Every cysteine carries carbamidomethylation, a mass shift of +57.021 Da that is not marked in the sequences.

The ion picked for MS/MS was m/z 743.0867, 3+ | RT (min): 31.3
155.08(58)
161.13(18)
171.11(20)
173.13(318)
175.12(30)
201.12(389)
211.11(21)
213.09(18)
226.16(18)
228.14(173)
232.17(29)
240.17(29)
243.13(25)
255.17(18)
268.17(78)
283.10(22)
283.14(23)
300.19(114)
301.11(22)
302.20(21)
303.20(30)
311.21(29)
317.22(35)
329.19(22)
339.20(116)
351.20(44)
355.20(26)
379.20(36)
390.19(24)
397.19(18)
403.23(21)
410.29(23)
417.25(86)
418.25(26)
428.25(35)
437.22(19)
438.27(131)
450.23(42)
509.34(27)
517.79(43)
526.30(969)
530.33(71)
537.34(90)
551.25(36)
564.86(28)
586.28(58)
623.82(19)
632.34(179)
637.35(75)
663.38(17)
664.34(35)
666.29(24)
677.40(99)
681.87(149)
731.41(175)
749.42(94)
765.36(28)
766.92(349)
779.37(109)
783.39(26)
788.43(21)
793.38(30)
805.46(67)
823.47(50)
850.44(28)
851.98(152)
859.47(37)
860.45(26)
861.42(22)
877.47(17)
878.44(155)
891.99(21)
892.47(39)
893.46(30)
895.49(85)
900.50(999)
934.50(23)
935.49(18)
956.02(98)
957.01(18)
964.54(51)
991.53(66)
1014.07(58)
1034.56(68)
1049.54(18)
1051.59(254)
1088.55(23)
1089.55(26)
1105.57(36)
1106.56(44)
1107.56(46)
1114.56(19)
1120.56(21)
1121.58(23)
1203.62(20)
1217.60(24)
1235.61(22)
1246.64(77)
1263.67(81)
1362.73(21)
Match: TVVQPGIAVVPDPVLRPCPGR - confident, 99%
Error: +3.4 ppm; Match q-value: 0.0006; Measured neutral mass: 2226.238 Da; Residues the ladder does not order: T1-V2, P11-D12, P13-R16, P17-G20
Annotation: int(PG) = 155.08; int(GI) = 171.11; a2+ = 173.13; y1+ = 175.12; b2+ = 201.12; int(PD) = 213.09; int(VQ) = 228.14; int(PGI) = 268.17; int(QPG) = 283.14; b3+ = 300.19; int(PGIA) = 339.20; b4+ = 428.25; int(PGIAV) = 438.27; y9-NH3++ = 517.79; y9++ = 526.30; int(PGIAVV) = 537.34; y5+ = 586.28; y11-NH3++ = 623.82; y11++ = 632.34; b7-H2O+ = 677.40; y12++ = 681.87; y13++ = 731.41; b8-NH3+ = 749.42; y14++ = 766.92; y15++ = 823.47; y16++ = 851.98; y17-NH3++ = 891.99; y17++ = 900.50; y18-NH3++ = 956.02; y18++ = 964.54; y19++ = 1014.07; y9-NH3+ = 1034.56; y9+ = 1051.59; y11-NH3+ = 1246.64; y11+ = 1263.67; y12+ = 1362.73

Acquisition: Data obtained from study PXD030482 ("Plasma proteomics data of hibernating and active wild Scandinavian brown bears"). Source organism: Ursus arctos arctos. Conditions of this sample: material: blood plasma (EDTA); extract: 50K MWCO filter permeate. Peptides were generated by digestion with trypsin. Instrument: Q Exactive HF (fragmentation by HCD).